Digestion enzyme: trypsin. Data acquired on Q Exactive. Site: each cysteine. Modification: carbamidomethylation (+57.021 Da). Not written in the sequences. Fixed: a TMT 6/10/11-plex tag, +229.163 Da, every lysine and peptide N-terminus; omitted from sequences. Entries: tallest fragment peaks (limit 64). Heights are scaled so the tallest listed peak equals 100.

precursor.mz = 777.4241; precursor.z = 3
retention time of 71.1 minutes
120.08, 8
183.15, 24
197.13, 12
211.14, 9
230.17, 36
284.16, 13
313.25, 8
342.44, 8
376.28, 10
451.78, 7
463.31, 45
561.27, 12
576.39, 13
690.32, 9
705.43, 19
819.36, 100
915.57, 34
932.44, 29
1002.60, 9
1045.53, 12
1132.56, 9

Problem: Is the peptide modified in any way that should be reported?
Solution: No, there is none to report.

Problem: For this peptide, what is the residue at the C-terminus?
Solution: Lysine (K)

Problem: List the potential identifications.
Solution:
#1 SEDEEILSPVSPLEISK - almost certain

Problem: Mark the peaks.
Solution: 183.15 (internal PL-CO), 197.13 (internal PV), 211.14 (internal PL), 230.17 (tag ion), 284.16 (internal SPV), 376.28 (y1), 463.31 (y2), 561.27 (b3), 576.39 (y3), 690.32 (b4), 705.43 (y4), 819.36 (b5), 915.57 (y6), 932.44 (b6), 1002.60 (y7), 1045.53 (b7), 1132.56 (b8)